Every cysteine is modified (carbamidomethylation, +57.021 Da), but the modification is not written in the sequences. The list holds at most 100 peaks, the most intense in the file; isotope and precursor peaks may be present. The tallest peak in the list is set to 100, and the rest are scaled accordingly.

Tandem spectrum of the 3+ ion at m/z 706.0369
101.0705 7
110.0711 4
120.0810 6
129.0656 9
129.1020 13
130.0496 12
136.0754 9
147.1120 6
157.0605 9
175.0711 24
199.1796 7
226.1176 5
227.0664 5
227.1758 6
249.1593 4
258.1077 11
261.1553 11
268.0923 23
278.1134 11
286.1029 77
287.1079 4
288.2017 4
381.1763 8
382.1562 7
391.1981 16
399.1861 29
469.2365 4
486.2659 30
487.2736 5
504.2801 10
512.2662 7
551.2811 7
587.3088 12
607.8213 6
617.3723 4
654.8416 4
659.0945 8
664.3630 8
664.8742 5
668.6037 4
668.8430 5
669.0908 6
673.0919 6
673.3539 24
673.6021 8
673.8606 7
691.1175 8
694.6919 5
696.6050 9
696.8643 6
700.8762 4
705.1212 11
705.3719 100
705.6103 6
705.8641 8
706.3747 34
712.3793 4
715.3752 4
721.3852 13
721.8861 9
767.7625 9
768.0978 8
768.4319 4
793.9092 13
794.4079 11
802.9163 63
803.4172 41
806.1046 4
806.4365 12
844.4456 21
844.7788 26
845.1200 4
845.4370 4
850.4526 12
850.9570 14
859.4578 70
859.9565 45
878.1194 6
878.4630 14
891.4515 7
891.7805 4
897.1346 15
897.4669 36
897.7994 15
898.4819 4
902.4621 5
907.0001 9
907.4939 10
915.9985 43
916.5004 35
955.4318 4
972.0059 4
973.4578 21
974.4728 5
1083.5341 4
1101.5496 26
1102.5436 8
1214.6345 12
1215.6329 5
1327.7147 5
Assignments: 147.11 is y1; 261.16 is y2; 486.27 is y4; 587.31 is y5; 715.38 is y6; 973.46 is y8; 1101.55 is y9; 551.28 is y9 2+; 1214.63 is y10; 607.82 is y10 2+; 1327.71 is y11; 664.36 is y11 2+; 721.39 is y12 2+; 802.92 is y13 2+; 859.46 is y14 2+; 916.00 is y15 2+; 286.10 is b2; 399.19 is b3; 512.27 is b4; 902.46 is b7; 129.10 is y1-H2O; 469.24 is y4-NH3; 1083.53 is y9-H2O; 712.38 is y12-H2O 2+; 793.91 is y13-H2O 2+; 850.45 is y14-H2O 2+; 907.00 is y15-H2O 2+; 268.09 is b2-H2O; 381.18 is b3-H2O; 382.16 is b3-NH3; 130.05 is a1; 258.11 is a2; 199.18 is int(LI-CO); 226.12 is int(PQ); 227.18 is int(LI); 278.11 is int(YN); 391.20 is int(IYN); 504.28 is int(LIYN); 101.07 is Imm-Q; 136.08 is Imm-Y; 287.11 is b2 13C; 487.27 is y4 13C; 721.89 is y12 2+ 13C; 794.41 is y13-H2O 2+ 13C; 803.42 is y13 2+ 13C; 850.96 is y14-H2O 2+ 13C; 859.96 is y14 2+ 13C; 907.49 is y15-H2O 2+ 13C; 916.50 is y15 2+ 13C; 1102.54 is y9 13C; 1215.63 is y10 13C
Peptide call: (+42.01)-DQLIYNLLKEEQTPQNK - high
Calculated monoisotopic mass: 2115.0848 Da | Share of listed intensity explained: 61% | Cleavages seen: 13 of 16 | From protein: L-lactate dehydrogenase A chain (LDHA, P00338) | Protein's organism: Homo sapiens | Observed mass: 2115.089 Da | Order taken from the database: D1-Q2, P14-Q15

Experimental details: In terms of species, the sample is from Homo sapiens. The protease used was trypsin. Spectra were acquired by HCD fragmentation.